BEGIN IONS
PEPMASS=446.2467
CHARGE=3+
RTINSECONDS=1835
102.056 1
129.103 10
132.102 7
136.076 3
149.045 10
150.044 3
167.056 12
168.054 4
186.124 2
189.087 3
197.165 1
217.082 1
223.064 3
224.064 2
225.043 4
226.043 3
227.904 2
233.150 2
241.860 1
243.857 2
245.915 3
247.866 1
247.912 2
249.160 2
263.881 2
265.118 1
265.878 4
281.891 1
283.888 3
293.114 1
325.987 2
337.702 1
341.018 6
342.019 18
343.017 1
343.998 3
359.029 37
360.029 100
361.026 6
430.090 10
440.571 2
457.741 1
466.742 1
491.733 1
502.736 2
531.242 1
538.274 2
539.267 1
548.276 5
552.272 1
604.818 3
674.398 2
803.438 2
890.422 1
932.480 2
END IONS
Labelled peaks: [(132.102, "y1 +L"), (674.398, "y6"), (337.702, "y6^2+"), (803.438, "y7 +E"), (932.480, "y8 +E"), (466.742, "y8^2+"), (548.276, "y9^2+ +Y"), (604.818, "y10^2+ +L"), (457.741, "y8-18^2+"), (539.267, "y9-18^2+"), (440.571, "p-17^3+"), (102.056, "immonium E"), (136.076, "immonium Y")]
Peptide candidates: {"KLYEEGSNKRL": "90%"}
Modified residues: none; Elemental formula: C58H97N17O19; Intensity explained: 10%; Backbone bonds with an ion: 6 of 10; From protein: Proteasome subunit alpha type-3 (PSMA3, P25788); Protein positions: 57-67; Protein's organism: Homo sapiens; Order taken from the database: G6-R10

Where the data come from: The sample material stems from Homo sapiens. Experimental condition: strain: HAP1; material: cultured cells; extract: HLA class I immunopeptides (W6/32 immunoprecipitation). No digest: the peptides were measured without adding a protease. Instrument = Q Exactive HF; fragmentation = HCD.